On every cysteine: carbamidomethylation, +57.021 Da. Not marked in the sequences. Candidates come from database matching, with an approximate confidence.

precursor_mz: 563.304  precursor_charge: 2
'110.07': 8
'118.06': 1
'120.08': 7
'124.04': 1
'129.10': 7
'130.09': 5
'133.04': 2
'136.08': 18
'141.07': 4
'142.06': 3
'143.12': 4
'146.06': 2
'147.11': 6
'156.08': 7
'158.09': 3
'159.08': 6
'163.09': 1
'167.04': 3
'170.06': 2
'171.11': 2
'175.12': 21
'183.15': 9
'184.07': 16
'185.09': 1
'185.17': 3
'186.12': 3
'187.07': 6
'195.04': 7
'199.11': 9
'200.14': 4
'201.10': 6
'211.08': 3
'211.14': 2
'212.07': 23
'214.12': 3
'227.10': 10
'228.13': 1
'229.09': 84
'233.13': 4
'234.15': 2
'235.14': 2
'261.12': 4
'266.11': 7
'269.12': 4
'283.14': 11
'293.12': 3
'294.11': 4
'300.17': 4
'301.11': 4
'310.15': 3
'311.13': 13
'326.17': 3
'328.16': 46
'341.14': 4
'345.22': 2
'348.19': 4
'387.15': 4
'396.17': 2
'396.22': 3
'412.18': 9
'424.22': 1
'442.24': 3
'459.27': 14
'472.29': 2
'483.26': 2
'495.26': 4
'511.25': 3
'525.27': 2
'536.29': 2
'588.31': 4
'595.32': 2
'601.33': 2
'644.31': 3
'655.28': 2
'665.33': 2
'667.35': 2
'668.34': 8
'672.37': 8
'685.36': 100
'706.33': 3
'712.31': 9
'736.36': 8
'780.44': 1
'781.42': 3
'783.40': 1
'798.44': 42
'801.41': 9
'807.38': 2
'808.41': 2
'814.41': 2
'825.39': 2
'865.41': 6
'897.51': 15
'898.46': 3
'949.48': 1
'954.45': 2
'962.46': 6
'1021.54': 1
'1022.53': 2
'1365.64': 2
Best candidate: NNVLPENAVR [99%]
Modifications: none
Backbone bonds with an ion: 7 of 9
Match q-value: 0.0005
Residues the ladder does not order: A8-V9
Identified fragments: y6 = 685.36 | b2 = 229.09 | b3 = 328.16 | y7 = 798.44 | b2-NH3 = 212.07 | y1 = 175.12 | y8 = 897.51 | y4 = 459.27 | b3-NH3 = 311.13 | int PE = 227.10 | int PENA = 412.18 | int PE-CO = 199.11 | int LP-CO = 183.15 | y6-NH3 = 668.34 | a2 = 201.10 | int PEN = 341.14 | a3 = 300.17 | int AV-CO = 143.12 | y5 = 588.31 | b3-H2O = 310.15 | int PENAV = 511.25 | int NV-CO = 186.12 | y1-NH3 = 158.09 | y7-NH3 = 781.42 | y4-NH3 = 442.24 | int NV = 214.12 | b2-H2O = 211.08 | int LP = 211.14 | int AV = 171.11 | y3 = 345.22 | b4-NH3 = 424.22 | y7-H2O = 780.44

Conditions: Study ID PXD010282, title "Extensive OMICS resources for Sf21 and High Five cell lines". Organisms in this study: Spodoptera frugiperda and Trichoplusia ni. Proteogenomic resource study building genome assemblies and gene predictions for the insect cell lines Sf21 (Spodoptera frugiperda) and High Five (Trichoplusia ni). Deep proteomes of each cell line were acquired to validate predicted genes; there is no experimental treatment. Sample conditions: strain: Sf21; material: cells; extract: tryptic peptides, high pH reversed-phase prefractionated; method: MaxQuant Andromeda peak list, HCD FTMS. Digested with trypsin. Charge deconvolution was applied to those fragments whose charge was readable.